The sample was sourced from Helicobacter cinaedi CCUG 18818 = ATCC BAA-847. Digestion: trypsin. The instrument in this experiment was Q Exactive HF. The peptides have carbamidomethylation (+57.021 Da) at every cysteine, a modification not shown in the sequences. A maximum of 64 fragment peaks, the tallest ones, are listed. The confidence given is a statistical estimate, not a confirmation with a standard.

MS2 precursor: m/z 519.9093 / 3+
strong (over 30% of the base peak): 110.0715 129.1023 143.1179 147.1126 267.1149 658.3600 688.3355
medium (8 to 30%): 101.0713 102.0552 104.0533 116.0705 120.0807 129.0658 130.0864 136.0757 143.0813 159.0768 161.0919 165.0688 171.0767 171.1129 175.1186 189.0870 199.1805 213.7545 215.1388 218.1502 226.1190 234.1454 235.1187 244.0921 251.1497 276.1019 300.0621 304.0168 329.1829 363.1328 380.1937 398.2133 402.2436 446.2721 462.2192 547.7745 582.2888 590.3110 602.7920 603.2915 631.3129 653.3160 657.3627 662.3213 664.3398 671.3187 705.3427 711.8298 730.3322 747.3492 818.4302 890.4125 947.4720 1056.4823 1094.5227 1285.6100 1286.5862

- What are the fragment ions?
  y1 147.1126, y2 218.1502, y4 462.2192, y5 590.3110, y6 705.3427, y7 818.4302, y8 947.4720, y9 1094.5227, y9²⁺ 547.7745, b2 189.0870, y1-H2O 129.1023, y1-NH3 130.0864, y3-H2O 329.1829, y10-H2O²⁺ 602.7920, y10-NH3²⁺ 603.2915, b2-H2O 171.0767, a2 161.0919, int. SM(ox)Q 363.1328, immonium Q 101.0713, immonium E 102.0552, immonium M 104.0533, immonium F 120.0807

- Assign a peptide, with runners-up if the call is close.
  TSM(ox)QFELDKDEAK
Confidence: confident, 99%

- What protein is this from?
  Flagellar protein FliL (fliL, A0AAI8MMR6), residues 116 to 128.

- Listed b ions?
  b2.

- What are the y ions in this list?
  y1, y2, y4, y5, y6, y7, y8 and y9.